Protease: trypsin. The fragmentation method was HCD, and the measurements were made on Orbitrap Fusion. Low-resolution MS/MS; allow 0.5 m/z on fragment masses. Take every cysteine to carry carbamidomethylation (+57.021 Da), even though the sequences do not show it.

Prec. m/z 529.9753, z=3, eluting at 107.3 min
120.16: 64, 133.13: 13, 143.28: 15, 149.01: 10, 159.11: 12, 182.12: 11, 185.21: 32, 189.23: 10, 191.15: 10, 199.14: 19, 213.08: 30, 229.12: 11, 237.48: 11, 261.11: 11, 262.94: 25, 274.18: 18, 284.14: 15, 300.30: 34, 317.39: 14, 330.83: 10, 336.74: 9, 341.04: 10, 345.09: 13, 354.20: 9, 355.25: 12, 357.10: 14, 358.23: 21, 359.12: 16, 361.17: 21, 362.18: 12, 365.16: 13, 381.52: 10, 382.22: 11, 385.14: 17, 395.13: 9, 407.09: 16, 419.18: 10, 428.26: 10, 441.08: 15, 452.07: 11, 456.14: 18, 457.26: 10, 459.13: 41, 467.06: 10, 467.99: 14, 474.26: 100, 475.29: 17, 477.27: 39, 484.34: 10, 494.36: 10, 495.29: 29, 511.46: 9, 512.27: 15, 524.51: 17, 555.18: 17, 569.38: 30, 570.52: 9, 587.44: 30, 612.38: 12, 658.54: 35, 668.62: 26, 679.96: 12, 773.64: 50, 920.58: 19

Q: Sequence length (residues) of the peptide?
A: Residues: 15.

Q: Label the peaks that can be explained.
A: 274.18 y2 +VR | 361.17 y3 +S | 474.26 y4 +I | 587.44 y5 +L | 658.54 y6 +A | 773.64 y7 +D | 920.58 y8 +F | 213.08 b2 +IV | 284.14 b3 +A | 569.38 b6 +VAD | 668.62 b7 +V | 185.21 a2 | 120.16 F immonium | 475.29 y4 iso1 | 570.52 b6 iso1

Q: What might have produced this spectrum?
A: IVAVADVFDALISVR
Assignment confidence: very high